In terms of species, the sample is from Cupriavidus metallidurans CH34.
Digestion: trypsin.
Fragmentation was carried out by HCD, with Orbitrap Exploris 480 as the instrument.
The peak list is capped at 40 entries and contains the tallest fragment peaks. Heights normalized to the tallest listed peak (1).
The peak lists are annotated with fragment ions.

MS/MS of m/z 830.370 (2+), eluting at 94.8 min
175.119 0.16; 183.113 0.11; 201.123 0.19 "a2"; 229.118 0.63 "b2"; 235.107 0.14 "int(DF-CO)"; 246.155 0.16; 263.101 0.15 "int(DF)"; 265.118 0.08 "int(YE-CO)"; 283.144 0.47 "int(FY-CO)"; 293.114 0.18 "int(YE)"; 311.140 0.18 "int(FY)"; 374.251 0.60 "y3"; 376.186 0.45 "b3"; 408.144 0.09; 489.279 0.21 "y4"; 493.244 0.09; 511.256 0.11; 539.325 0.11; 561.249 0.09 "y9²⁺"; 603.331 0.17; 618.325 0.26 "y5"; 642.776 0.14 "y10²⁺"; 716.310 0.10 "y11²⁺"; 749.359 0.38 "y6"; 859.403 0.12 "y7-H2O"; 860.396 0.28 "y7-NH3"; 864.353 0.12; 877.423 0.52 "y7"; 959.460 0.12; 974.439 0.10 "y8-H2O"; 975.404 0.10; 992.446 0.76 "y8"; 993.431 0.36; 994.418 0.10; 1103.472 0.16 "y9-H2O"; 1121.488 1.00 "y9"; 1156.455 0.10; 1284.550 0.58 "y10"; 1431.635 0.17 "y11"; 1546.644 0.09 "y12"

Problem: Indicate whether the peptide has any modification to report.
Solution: No, there is none to report.

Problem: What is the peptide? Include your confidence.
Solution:
1. LDFYEDQMEDARK	firm, 99%

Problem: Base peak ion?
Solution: You are looking at y9 at m/z 1121.488, which corresponds to the last 9 residues (EDQMEDARK), charge 1+.